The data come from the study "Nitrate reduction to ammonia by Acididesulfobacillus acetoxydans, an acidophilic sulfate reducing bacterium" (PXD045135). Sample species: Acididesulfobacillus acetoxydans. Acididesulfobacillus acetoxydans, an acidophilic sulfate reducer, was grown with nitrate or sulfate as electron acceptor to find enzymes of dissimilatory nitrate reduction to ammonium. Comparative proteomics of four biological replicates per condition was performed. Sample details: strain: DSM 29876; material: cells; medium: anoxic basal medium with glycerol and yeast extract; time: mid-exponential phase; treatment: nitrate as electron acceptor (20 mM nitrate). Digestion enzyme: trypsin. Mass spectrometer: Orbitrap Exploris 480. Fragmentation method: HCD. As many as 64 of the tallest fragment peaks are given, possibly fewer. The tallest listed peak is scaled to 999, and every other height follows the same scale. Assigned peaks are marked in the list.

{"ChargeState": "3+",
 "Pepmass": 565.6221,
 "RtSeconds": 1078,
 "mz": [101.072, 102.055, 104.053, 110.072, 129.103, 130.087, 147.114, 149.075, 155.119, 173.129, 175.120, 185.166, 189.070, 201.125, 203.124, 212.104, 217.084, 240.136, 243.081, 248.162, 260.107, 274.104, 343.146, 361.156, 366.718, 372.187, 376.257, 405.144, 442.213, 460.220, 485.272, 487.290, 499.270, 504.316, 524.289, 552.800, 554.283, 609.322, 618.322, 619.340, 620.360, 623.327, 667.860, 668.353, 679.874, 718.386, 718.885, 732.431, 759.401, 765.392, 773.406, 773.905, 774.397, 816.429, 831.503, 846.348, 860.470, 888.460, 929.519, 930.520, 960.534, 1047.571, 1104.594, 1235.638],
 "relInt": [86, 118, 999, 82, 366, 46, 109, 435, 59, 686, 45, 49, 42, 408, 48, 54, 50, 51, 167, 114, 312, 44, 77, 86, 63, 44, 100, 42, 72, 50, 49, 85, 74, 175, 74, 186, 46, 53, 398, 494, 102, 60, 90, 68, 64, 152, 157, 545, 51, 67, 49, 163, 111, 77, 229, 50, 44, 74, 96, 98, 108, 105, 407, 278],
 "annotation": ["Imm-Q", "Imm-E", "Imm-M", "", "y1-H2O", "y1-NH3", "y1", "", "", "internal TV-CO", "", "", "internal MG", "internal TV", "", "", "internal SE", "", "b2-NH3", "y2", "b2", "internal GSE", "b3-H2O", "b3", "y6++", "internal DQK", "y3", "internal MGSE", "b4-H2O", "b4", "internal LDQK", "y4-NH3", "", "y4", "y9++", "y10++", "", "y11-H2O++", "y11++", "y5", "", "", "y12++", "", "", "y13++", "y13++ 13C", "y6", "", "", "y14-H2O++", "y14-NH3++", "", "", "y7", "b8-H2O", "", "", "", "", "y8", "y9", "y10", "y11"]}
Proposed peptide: MQTVMGSEVLDQKTK
Reliability: 99%
Theoretical neutral mass: 1693.8379 Da; Precursor error: +3.9 ppm; Share of listed intensity explained: 81%; Protein: Alkylhydroperoxidase AhpD core domain protein (DEACI_0535, A0A8S0VW17); Residues: 51-65